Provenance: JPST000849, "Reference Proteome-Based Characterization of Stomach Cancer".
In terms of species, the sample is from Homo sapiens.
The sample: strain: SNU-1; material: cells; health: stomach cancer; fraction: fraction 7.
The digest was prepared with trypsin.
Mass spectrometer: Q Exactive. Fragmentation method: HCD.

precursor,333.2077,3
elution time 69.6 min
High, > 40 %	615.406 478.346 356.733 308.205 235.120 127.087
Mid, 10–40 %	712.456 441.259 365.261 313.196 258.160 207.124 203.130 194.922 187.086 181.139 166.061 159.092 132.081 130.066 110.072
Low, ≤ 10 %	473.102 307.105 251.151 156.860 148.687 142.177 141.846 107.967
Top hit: VWPHLALR[+6.0201] (very high, 99%)
Formula: C42[13C]6H74N14O9 | Calculated monoisotopic mass: 996.5964 Da | Explained intensity: 69% | Bonds covered: 5 of 7 | Species: Homo sapiens | Precursor neutral mass: 996.601 Da | Residues whose order the peaks leave open: V1-W2, A6-L7
Peak assignments: 110.072 immonium H, 159.092 immonium W, 181.139 y1, 207.124 int PH-28, 235.120 int PH, 251.151 int HL, 258.160 a2, 308.205 y5(2+), 356.733 y6(2+), 365.261 y3, 441.259 y7-17(2+), 478.346 y4, 615.406 y5, 712.456 y6